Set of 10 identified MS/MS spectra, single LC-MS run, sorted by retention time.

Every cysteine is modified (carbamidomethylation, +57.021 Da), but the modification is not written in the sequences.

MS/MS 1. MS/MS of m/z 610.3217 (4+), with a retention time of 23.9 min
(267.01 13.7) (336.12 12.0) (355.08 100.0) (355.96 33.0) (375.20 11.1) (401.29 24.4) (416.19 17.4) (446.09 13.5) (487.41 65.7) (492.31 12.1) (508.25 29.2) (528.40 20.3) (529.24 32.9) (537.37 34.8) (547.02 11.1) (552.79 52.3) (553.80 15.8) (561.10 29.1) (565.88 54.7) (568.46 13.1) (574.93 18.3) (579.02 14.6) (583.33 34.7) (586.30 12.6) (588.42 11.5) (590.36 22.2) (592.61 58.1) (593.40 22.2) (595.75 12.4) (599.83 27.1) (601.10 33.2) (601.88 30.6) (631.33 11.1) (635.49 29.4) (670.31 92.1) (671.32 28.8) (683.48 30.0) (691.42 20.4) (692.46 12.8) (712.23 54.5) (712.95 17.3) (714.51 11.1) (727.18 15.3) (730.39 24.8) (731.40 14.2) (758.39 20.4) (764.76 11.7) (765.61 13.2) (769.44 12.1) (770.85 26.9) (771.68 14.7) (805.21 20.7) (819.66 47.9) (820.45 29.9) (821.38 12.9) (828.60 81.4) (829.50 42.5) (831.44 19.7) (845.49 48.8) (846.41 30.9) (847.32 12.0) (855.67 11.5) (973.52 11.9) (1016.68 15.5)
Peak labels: 375.20: y3 +NNK; 446.09: y4 +A; 583.33: y5 +H; 670.31: y6 +S; 683.48: y13++; 712.23: y14++ +G; 631.33: b5; 730.39: b6 +V; 831.44: b7 +T; 416.19: b7++; 1016.68: b9 +GK; 537.37: b10++ +G; 714.51: b14++; 828.60: b16++ +NN; 552.79: b16+++; 671.32: y6 isotope; 731.40: b6 isotope
Possible sequences:
  SRVCQVTGKGPVTGNNISHANNK, probability 0.99

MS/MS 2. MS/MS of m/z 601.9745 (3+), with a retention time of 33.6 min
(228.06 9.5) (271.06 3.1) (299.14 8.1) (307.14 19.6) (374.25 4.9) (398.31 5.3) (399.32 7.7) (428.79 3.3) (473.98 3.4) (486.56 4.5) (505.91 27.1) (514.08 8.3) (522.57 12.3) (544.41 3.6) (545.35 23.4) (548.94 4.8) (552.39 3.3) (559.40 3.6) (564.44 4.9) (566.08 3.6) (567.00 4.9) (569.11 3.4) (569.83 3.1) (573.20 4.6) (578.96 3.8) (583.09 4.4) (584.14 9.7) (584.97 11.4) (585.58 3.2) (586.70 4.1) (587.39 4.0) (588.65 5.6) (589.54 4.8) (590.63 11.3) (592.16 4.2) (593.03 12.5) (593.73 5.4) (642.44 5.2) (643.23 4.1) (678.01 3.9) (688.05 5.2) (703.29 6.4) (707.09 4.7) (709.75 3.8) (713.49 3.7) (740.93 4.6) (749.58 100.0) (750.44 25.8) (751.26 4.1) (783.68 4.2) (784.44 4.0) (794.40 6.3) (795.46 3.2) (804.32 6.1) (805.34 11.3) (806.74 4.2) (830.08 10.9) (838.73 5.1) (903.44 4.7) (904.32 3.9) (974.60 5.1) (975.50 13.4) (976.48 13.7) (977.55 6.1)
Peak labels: 307.14: y2 +CK; 794.40: y6; 399.32: b3 +RLE; 505.91: b9++; 642.44: b11++ +LC; 749.58: b13++ +VD; 795.46: y6 isotope
Possible sequences:
  RLEARPTADLCVDCK, probability 0.90

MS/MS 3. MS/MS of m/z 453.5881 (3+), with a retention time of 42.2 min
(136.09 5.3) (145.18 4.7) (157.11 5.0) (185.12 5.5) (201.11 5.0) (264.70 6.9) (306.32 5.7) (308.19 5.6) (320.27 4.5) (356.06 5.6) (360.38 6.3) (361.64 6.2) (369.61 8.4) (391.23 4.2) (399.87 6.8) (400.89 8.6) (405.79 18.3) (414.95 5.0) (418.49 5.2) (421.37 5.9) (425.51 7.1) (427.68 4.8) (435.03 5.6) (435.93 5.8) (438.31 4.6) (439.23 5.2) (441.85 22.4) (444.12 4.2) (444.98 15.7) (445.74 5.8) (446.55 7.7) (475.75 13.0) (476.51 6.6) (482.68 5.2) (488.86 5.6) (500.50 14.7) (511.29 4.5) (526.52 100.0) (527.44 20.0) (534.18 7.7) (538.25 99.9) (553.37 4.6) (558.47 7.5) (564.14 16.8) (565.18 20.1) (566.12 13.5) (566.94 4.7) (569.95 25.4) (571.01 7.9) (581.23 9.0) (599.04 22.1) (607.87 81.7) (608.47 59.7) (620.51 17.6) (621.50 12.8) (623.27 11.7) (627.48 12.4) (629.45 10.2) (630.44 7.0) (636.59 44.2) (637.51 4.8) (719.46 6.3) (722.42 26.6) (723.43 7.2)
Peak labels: 475.75: y8++; 526.52: y9++ +T; 607.87: y10++ +Y; 405.79: y10+++; 636.59: y11++ +G; 145.18: b2 +SG; 308.19: b3 +Y; 627.48: y11-H2O++; 623.27: y5 or b6; 136.09: immonium Y
Possible sequences:
  SGYTTIINKYAK, probability 0.99

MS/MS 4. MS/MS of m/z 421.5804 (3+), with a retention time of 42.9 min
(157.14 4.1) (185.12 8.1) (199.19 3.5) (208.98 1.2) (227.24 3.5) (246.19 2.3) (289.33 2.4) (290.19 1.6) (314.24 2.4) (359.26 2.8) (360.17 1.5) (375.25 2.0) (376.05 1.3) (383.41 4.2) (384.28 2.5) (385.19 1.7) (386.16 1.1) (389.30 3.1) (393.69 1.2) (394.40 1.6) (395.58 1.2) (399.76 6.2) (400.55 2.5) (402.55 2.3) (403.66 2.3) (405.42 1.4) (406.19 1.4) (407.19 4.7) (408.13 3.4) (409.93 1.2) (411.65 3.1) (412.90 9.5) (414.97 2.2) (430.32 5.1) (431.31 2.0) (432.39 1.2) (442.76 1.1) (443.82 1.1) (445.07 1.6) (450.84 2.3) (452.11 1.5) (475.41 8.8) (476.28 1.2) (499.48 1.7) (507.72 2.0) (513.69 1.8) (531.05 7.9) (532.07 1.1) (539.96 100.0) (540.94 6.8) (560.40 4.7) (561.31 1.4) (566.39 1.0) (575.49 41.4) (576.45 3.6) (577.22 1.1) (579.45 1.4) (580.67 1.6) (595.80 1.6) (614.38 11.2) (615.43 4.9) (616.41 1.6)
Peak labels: 383.41: y6++; 475.41: y8++ +IA; 539.96: y9++ +E; 575.49: y10++ +A; 185.12: b2 +LA; 314.24: b3 +E; 157.14: a2
Possible sequences:
  LAEIAGEYLRK, probability 0.95

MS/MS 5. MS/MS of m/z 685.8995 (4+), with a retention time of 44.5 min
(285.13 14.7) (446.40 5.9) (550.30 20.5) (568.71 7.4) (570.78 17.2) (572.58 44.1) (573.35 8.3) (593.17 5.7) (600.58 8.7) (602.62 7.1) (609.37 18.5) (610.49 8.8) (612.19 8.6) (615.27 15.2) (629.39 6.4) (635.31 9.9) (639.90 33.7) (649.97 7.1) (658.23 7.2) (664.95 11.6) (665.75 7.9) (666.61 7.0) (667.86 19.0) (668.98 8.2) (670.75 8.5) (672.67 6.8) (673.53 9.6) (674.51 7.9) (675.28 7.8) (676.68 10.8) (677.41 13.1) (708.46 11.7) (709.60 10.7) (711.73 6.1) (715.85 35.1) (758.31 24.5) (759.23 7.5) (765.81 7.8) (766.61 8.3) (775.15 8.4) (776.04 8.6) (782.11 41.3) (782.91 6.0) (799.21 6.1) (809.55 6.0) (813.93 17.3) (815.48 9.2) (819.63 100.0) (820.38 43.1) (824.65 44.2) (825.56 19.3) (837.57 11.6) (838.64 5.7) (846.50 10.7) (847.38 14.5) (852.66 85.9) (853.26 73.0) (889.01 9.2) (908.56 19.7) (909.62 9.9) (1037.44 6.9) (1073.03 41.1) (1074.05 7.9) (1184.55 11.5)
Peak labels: 446.40: y4; 609.37: y5 +Y; 708.46: y6 +V; 837.57: y7 +E; 908.56: y8 +A; 1037.44: y9 +E; 1184.55: y10 +F; 776.04: y13++ +HTK; 824.65: y14++ +P; 550.30: y14+++; 1073.03: y19++; 715.85: y19+++; 758.31: y20+++ +K; 782.11: y21+++ +A; 819.63: y22+++ +L; 285.13: b3 +GQV; 815.48: y14-H2O++; 610.49: y5 isotope; 838.64: y7 isotope; 909.62: y8 isotope
Possible sequences:
  GQVLAKPGTIKPHTKFEAEVYVLSK, probability 0.85
  GQVLVKPGSVKPHTKFEAEVYVLSK, probability 0.15
More than one sequence is compatible with the scan.

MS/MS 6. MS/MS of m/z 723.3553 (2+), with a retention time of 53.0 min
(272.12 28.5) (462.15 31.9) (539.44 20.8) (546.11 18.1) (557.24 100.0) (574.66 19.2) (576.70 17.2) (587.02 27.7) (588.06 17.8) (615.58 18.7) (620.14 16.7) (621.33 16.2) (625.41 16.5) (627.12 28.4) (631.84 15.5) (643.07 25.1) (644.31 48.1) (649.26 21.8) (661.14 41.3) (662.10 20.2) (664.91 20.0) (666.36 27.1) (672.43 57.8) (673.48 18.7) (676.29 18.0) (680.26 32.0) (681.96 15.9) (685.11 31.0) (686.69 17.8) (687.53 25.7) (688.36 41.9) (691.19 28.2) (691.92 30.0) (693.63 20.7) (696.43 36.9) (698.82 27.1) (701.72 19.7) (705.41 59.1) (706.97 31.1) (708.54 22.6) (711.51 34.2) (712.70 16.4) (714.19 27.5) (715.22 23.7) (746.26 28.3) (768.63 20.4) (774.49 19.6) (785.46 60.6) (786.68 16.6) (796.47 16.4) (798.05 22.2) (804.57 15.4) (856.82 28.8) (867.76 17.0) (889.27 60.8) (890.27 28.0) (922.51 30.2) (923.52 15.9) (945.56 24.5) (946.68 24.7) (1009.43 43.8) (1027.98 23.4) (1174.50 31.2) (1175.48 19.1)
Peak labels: 272.12: y2 +PR; 557.24: y4 +WV; 672.43: y5 +D; 785.46: y6 +L; 922.51: y7 +H; 462.15: y7++; 1009.43: y8 +S; 644.31: y10++ +DY; 680.26: y11++ +A; 661.14: b6; 889.27: b8 +LD; 1174.50: b10 +WV; 746.26: a7; 714.19: prec-H2O++; 662.10: b6 isotope; 673.48: y5 isotope; 890.27: b8 isotope; 923.52: y7 isotope; 1175.48: b10 isotope
Possible sequences:
  SADYSHLDWVPR, probability 0.99

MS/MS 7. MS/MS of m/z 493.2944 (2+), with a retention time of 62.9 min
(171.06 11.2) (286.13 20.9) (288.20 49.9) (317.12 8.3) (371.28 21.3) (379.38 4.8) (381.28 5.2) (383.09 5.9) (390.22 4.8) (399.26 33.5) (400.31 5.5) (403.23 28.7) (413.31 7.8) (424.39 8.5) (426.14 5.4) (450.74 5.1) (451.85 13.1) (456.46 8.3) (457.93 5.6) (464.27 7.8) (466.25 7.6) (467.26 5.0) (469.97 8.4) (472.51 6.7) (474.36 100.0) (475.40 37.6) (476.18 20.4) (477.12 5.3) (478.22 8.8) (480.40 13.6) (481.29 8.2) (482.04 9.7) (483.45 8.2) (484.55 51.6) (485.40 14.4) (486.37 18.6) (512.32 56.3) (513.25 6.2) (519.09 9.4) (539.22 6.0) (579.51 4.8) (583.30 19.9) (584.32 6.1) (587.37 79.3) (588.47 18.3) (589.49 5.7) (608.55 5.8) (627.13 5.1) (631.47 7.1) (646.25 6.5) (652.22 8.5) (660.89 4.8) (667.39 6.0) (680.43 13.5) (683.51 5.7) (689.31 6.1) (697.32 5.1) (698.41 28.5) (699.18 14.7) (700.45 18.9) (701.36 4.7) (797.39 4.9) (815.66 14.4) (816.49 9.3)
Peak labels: 288.20: y2 +IR; 403.23: y3 +D; 474.36: y4 +A; 587.37: y5 +L; 700.45: y6 +L; 171.06: b2 +LG; 286.13: b3 +D; 399.26: b4 +L; 512.32: b5 +L; 583.30: b6 +A; 698.41: b7 +D; 683.51: y6-NH3; 797.39: y7-H2O; 381.28: b4-H2O; 680.43: b7-H2O; 371.28: a4; 484.55: prec-H2O++; 400.31: b4 isotope; 475.40: y4 isotope; 513.25: b5 isotope; 584.32: b6 isotope; 588.47: y5 isotope; 701.36: y6 isotope
Possible sequences:
  LGDLLADIR, probability 0.99

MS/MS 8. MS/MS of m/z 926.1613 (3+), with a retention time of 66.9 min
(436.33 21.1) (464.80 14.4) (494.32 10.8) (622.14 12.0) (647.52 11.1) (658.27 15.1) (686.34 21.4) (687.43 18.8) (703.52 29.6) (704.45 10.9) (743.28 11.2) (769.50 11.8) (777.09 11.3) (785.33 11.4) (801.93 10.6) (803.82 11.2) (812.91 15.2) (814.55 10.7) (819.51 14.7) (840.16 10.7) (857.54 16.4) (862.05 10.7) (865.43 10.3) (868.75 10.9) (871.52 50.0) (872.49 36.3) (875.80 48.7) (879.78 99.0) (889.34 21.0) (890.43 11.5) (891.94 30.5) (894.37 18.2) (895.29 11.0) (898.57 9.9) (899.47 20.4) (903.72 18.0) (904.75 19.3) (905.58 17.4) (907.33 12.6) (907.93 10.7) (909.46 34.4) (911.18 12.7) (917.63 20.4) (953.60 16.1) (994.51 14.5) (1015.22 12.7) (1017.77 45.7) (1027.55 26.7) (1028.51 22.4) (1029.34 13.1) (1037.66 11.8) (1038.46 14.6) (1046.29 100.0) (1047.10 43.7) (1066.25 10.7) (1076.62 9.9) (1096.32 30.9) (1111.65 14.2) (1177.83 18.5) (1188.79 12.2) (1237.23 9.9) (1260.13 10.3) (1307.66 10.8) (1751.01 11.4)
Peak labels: 703.52: y7; 871.52: y9 +PA; 436.33: y9++; 464.80: y10++ +G; 1027.55: y11 +V; 862.05: y17++; 1017.77: y20++ +PVD; 1046.29: y21++ +G; 785.33: y23+++ +YV; 743.28: b6; 875.80: b15++; 953.60: b17++ +VG; 1066.25: b20++ +PAG; 704.45: y7 isotope
Possible sequences:
  FIYYVGPVDPVRDEVVGPAGPTTATR, probability 0.90

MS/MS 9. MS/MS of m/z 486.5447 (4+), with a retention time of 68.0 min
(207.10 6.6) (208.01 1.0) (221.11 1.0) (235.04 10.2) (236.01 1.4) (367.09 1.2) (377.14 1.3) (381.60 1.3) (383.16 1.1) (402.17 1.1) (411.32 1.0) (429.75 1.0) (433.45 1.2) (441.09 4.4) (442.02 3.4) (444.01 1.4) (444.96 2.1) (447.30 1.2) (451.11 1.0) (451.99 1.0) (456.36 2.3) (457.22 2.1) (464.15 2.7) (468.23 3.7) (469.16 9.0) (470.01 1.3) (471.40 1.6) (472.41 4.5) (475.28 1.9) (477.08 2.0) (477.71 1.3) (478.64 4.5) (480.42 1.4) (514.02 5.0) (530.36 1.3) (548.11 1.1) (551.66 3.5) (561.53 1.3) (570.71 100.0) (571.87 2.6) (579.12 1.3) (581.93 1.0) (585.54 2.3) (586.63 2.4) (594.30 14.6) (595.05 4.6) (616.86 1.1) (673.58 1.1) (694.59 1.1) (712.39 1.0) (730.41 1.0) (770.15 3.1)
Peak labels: 456.36: y4; 585.54: y5 +E; 770.15: y14++; 594.30: y17+++ +AGI; 235.04: b2 +YA; 207.10: a2; 570.71: y16+++ or y10++
Possible sequences:
  YAGIGDIIKVTVKEAIPR, probability 0.90

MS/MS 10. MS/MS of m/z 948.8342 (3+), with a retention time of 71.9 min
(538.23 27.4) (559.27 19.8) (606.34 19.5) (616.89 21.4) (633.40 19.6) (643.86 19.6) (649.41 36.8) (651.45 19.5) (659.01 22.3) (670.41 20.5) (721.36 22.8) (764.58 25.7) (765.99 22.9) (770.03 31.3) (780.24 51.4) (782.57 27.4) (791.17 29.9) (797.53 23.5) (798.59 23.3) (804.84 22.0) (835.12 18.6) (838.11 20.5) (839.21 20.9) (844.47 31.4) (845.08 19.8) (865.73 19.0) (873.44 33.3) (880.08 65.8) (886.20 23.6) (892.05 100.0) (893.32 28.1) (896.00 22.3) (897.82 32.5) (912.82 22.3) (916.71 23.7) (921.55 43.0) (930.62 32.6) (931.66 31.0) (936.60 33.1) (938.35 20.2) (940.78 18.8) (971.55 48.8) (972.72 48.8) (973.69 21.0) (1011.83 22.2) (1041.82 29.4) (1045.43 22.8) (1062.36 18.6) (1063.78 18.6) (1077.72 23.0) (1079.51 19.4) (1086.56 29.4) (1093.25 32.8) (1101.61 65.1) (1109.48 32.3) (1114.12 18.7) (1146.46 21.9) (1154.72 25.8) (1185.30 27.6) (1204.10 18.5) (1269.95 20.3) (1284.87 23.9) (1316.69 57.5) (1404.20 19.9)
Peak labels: 971.55: y9; 1086.56: y10 +D; 880.08: b17++; 559.27: b6-NH3; 659.01: b13++ or y12++; 1316.69: y12 or b13
Possible sequences:
  SSTAQTAEGEKILIVDDDPGLSSLLER, probability 0.90

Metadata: Cells washed in phosphate buffer, sonicated, proteins precipitated with 2D Clean-Up kit, resuspended in urea buffer; label-free LC-MS/MS on Orbitrap Fusion. Recorded for this sample: organism: Azotobacter chroococcum; strain: NCIMB 8003; material: cells. Proteins were cut into peptides with trypsin. Recorded with CID fragmentation (instrument: Orbitrap Fusion). Fragment masses are of low resolution, good to about 0.5 m/z.